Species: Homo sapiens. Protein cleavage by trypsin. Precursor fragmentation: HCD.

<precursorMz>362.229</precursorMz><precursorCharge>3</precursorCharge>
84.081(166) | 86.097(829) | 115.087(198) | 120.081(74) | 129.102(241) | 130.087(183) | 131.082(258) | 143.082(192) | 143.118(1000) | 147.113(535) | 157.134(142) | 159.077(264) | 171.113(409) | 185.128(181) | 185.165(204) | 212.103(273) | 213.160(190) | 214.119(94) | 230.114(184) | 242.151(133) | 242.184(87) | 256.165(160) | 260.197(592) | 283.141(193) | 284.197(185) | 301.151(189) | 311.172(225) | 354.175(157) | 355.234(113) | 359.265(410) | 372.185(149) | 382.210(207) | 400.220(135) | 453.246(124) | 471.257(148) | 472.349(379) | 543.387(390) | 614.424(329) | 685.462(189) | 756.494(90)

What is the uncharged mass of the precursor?
(m/z − 1.00728) × 3 = 1083.665 Da.

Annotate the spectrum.
ion	m/z
y1	147.113
y2	260.197
y3	359.265
y4	472.349
y5	543.387
y6	614.424
y7	685.462
y8	756.494
b2	171.113
b3	242.151
b5	400.220
b6	471.257
y1-H2O	129.102
y1-NH3	130.087
y2-H2O	242.184
b4-H2O	311.172
b5-H2O	382.210
b6-H2O	453.246
a2	143.118
AA-CO internal	115.087
AS-CO internal	131.082
AA internal	143.082
AL-CO internal	157.134
AS internal	159.077
AL internal	185.128
LV-CO internal	185.165
ASA-H2O internal	212.103
LV internal	213.160
AAA internal	214.119
ASA internal	230.114
AAL internal	256.165
ALV internal	284.197
ASAA internal	301.151
AALV internal	355.234
immonium K-NH3	84.081
immonium L/I	86.097

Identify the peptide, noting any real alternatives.
AVASAAAALVLK (prob. 99%)

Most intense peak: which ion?
The peak at m/z 143.118 is a2: the first 2 residues (AV), charge 1+, minus CO.

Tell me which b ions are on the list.
b2, b3, b5 and b6.

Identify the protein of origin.
Talin-1 (TLN1, Q9Y490), residues 674 to 685.

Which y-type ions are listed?
y1, y2, y3, y4, y5, y6, y7 and y8.